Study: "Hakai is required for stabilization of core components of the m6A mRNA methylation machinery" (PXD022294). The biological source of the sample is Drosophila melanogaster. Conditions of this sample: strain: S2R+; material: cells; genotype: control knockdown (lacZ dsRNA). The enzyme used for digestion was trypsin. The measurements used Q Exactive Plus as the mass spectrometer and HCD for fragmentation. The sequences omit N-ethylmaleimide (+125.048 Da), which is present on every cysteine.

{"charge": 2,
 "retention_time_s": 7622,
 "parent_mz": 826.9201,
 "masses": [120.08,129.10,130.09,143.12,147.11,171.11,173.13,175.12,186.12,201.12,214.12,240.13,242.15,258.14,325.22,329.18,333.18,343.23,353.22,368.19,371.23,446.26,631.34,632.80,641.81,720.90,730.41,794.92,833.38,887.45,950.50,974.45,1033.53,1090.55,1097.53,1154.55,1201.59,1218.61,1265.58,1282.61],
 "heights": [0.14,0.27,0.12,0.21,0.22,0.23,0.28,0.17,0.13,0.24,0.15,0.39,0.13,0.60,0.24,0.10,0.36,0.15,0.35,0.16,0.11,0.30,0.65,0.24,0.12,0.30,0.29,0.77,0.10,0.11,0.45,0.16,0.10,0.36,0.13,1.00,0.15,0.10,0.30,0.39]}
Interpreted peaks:
147.11: y1
333.18: y3
446.26: y4
631.34: y6
730.41: y7
950.50: y9
1097.53: y10
1154.55: y11
1282.61: y12
641.81: y12++
171.11: b2
258.14: b3
371.23: b4
129.10: y1-H2O
130.09: y1-NH3
1033.53: y10-CH4SO
1090.55: y11-CH4SO
1218.61: y12-CH4SO
1265.58: y12-NH3
632.80: y12-H2O++
240.13: b3-H2O
353.22: b4-H2O
143.12: a2
343.23: a4
794.92: p-CH4SO++
173.13: internal LS-CO
201.12: internal LS
242.15: internal IQ
329.18: internal SIQ
Candidate: GLSIQGM[Oxidation]GYVGQLGEK [99%]
Formula: C71H117N19O24S
Error: +1.0 ppm
Intensity explained: 83%
Backbone bonds with an ion: 11 of 15
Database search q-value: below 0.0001
Protein match: C11.1, isoform A (c11.1, Q9W350)
Order not shown by the fragments: G1-L2, G8-Y9, G11-Q12, G14-E15